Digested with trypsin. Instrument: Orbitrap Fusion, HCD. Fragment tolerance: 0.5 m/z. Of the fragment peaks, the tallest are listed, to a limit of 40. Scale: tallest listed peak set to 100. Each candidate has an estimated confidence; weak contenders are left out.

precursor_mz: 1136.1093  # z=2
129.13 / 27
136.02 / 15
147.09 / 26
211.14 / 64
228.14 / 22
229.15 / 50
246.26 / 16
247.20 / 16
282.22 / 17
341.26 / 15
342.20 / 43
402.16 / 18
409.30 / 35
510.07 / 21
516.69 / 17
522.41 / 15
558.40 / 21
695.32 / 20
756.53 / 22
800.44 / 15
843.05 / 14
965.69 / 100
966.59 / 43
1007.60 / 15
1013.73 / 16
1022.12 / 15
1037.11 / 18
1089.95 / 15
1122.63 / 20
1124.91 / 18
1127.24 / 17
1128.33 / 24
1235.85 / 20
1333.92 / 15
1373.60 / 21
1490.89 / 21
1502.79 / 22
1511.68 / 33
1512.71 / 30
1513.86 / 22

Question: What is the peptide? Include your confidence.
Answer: [Acetyl]-SVLPALFEHIDKNQDLYVK (confidence 99%)

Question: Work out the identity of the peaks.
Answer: 129.13 y1-18; 136.02 imm(Y); 147.09 y1; 211.14 b2-18; 228.14 y2-18; 229.15 b2; 246.26 y2; 342.20 b3; 409.30 y3; 522.41 y4; 965.69 y16^2; 1007.60 y8; 1022.12 y17^2; 1122.63 y9; 1127.24 precursor-18^2; 1235.85 y10

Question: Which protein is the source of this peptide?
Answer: Cytosolic non-specific dipeptidase (cndp2.S, Q7T0R7), residues 2 to 20; the same sequence is also encoded elsewhere (other genes: 1).